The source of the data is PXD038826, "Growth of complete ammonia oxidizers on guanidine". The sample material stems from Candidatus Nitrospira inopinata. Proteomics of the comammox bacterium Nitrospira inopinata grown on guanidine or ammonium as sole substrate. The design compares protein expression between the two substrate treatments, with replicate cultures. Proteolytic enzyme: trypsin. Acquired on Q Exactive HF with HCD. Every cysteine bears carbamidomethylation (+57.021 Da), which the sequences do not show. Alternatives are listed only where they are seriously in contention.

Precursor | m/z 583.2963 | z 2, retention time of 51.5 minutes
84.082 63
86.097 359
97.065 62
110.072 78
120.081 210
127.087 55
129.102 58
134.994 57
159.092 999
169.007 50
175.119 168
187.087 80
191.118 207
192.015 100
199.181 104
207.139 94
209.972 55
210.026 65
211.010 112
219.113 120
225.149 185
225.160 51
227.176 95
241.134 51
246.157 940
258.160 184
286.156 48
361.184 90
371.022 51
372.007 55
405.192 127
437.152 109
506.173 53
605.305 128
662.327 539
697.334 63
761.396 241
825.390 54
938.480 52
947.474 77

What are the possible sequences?
1) AFWVGPFN(+0.98)AR (prob. 99%)

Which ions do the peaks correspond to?
120.08 [Imm-F], 159.09 [Imm-W], 175.12 [y1], 191.12 [a2], 219.11 [b2], 246.16 [y2], 258.16 [internal WV-CO], 286.16 [internal WV], 361.18 [y3], 405.19 [b3], 605.31 [y5], 662.33 [y6], 761.40 [y7], 947.47 [y8]

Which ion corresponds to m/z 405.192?
m/z 405.192 corresponds to b3, i.e. the first 3 residues (AFW), charge 1+.